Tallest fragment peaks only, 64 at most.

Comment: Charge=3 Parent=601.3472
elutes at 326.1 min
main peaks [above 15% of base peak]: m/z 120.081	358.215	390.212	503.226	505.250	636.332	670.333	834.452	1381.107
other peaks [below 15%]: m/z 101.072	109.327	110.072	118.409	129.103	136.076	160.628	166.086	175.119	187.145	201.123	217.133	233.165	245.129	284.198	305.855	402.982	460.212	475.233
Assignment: LGLIPFIVDPTALNYR
Probability: 0.90
Modified residues: none | Calculated monoisotopic mass: 1801.0138 Da | Precursor error: +3.3 ppm | Intensity explained: 37% | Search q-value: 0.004 | From protein: DNA-directed RNA polymerase I RPAC1 (BN1205_108810, B6KLD3) | Location: 120-135 | Measured neutral mass: 1801.020 Da | Residues the ladder does not order: L1-L3, I4-V8, P10-Y15
Annotation: imm. F = 120.081, imm. Y = 136.076, y(1) = 175.119, b(3) = 284.198, internal IPF = 358.215, y(8)^2+ = 475.233, y(7) = 834.452

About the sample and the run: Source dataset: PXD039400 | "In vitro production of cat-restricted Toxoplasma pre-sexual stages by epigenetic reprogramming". The study covers Homo sapiens and Toxoplasma gondii RH. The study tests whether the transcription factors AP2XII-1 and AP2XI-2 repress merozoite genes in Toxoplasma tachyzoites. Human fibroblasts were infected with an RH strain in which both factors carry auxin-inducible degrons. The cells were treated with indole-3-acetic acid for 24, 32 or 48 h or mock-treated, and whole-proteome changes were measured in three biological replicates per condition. The peptides result from digestion with trypsin. Spectrometer: Q Exactive HF.